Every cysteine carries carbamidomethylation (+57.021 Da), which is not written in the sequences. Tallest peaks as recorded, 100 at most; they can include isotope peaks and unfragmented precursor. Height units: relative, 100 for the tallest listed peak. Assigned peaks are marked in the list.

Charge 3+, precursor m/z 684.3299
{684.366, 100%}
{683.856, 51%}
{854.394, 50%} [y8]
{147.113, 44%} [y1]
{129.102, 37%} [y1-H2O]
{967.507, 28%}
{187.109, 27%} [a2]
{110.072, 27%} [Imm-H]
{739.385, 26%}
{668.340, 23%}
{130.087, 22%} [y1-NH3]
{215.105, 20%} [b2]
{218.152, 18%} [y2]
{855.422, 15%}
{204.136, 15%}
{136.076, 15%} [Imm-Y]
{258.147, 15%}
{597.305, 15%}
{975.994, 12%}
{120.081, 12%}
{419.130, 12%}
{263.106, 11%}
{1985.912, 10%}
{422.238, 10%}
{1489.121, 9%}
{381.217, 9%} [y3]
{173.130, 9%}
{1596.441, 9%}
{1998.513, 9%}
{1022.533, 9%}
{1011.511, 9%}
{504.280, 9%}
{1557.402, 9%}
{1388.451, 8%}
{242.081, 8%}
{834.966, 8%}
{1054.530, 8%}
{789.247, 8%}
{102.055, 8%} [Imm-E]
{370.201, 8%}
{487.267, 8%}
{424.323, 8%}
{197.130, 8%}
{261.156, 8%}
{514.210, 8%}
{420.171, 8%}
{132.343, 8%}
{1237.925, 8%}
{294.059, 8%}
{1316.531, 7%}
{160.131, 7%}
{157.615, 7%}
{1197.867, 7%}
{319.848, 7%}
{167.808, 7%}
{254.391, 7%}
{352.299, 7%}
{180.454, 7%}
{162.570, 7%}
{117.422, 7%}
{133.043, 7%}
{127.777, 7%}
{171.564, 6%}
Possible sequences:
1) VDQSLHTNTSLDAASEYAK isolated at M+1 (prob. 0.90)
Theoretical neutral mass: 2048.9651 Da
Bonds covered: 5 of 18
Taxon: Homo sapiens
Stretches of unproven order: V1-D2, Q3-L11, D12-E16

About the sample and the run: The biological material was derived from Homo sapiens. Proteolysis: trypsin. Fragmented by HCD.